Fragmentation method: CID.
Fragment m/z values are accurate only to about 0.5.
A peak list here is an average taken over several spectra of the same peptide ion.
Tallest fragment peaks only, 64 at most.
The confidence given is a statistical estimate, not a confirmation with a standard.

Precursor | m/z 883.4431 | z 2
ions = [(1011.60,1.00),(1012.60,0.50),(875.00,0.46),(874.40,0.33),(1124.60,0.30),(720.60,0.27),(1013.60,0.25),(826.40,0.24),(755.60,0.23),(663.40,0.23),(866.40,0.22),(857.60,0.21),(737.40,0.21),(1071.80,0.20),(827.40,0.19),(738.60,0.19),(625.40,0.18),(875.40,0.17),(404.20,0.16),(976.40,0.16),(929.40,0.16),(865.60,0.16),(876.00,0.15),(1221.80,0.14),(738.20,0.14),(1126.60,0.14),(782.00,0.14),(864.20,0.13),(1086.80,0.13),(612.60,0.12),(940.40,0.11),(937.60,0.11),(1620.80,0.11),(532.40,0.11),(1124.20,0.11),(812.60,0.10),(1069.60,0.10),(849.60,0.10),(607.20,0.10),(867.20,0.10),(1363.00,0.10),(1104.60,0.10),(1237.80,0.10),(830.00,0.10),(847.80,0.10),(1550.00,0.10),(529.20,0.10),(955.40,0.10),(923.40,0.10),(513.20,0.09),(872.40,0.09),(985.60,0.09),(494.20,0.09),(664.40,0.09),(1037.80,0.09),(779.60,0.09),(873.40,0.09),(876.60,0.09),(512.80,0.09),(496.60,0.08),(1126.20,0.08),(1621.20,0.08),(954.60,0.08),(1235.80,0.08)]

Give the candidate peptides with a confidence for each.
ITNAELLGQYMQDAAK
Estimated probability: 99%
Competing matches: nothing close

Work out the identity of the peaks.
y9 1011.60, y9 isotope 1012.60, parent-18^2+ 874.40, y10 1124.60, y7 826.40, b7 755.60, y6 663.40, b7-18 737.40, b6-17 625.40, y4 404.20, b9 940.40, y5 532.40, b8 812.60, y11 1237.80, b5 529.20, y6 isotope 664.40, y8 954.60

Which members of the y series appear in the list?
y4, y5, y6, y7, y8, y9, y10 and y11.

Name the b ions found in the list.
b5, b7, b8 and b9.